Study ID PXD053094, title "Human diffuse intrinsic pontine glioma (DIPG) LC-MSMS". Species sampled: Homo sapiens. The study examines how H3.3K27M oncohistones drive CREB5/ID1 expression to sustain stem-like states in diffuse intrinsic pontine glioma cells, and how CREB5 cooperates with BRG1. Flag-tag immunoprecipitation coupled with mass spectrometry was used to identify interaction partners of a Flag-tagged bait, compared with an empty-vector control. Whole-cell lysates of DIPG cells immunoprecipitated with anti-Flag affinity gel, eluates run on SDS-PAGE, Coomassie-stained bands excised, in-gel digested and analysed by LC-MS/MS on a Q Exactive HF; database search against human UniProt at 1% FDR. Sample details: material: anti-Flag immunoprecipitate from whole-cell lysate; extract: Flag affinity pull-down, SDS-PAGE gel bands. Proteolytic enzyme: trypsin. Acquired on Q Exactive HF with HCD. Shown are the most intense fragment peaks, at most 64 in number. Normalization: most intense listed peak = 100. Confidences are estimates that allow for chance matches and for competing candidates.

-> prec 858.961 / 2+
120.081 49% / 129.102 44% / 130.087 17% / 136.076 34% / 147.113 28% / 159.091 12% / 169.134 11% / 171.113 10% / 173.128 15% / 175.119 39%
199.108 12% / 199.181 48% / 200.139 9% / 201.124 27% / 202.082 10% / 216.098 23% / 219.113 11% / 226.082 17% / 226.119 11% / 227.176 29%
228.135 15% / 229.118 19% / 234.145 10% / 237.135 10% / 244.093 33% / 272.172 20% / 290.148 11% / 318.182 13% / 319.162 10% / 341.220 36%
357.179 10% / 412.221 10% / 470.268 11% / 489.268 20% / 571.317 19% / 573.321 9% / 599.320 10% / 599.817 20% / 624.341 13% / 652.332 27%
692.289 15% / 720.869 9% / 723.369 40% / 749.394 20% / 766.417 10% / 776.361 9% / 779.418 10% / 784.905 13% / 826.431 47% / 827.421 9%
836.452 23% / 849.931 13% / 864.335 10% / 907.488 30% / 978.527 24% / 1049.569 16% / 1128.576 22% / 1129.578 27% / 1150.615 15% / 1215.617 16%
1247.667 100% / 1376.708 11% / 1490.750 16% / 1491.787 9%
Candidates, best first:
- IINEPTAAAIAYGLDKG | 0.99
Formula: C77H125N19O25 | Share of listed intensity explained: 39% | Cleavages seen: 12 of 16 | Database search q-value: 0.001 | From protein: Heat shock 70 kDa protein 1-like (HSPA1L, P34931) | Organism: Homo sapiens | Residues whose order the peaks leave open: G13-L14, D15-G17
Fragment assignments:
319.162 → y3
489.268 → y5
652.332 → y6
723.369 → y7
836.452 → y8
907.488 → y9
978.527 → y10
1049.569 → y11
1150.615 → y12
1247.667 → y13
624.341 → y13++
1376.708 → y14
1490.750 → y15
227.176 → b2
341.220 → b3
199.181 → a2
357.179 → INE internal
412.221 → PTAAA internal
136.076 → imm(Y)